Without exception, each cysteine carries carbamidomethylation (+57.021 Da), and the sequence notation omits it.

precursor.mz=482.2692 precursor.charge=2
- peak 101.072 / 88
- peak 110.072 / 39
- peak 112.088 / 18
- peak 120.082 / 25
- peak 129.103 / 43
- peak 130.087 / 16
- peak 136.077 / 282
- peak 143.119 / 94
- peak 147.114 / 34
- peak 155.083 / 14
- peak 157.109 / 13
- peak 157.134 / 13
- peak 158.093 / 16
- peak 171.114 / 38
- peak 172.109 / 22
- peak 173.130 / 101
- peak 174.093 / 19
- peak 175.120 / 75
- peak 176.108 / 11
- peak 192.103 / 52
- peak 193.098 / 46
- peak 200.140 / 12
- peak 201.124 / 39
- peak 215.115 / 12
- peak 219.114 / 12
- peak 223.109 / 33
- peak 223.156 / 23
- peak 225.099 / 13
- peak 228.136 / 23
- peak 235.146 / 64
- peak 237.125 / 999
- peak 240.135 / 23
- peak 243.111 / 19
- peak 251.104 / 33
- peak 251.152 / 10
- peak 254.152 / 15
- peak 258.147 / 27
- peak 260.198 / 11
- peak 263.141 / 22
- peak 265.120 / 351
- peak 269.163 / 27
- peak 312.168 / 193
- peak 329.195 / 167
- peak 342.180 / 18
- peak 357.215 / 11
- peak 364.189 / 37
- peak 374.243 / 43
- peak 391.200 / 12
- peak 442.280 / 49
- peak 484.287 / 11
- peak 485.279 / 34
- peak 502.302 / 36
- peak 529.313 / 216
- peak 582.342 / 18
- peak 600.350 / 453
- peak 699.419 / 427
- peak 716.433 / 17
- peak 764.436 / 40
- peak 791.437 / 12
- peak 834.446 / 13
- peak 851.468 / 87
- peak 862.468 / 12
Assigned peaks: 112.09: imm R-NH3, 136.08: imm Y, 143.12: internal VA-CO, 155.08: internal PG, 157.11: y_1-H2O, 158.09: y_1-NH3, 171.11: internal VA, 175.12: y_1, 215.12: y_2-NH3, 235.15: internal YV-CO, 237.13: a_2, 240.14: internal VAS-H2O, 258.15: internal VAS, 263.14: internal YV, 265.12: b_2, 312.17: y_3-NH3, 329.20: y_3, 364.19: b_3, 442.28: y_4, 529.31: y_5, 582.34: y_6-H2O, 600.35: y_6, 699.42: y_7
Plausible peptides:
* TYVASIPGR (confident)
Molecular formula: C43H70N12O13; Theoretical neutral mass: 962.5185 Da; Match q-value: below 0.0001; Source protein: Lon protease homolog, mitochondrial (PIM1, Q5A6N1); Location: 589-597; Observed mass: 962.524 Da
Probable co-eluting peptide: ISYVQNLK (2+, m/z 482.78): 147.11: y_1, 201.12: b_2, 260.20: y_2, 374.24: y_3, 502.30: y_4, 764.44: y_6, 851.47: y_7

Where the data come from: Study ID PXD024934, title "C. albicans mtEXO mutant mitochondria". The sample was prepared from Candida albicans. Sample details: material: isolated mitochondria; extract: FASP trypsin digest. Proteolysis: trypsin. Instrument = LTQ Orbitrap Elite; fragmentation = HCD.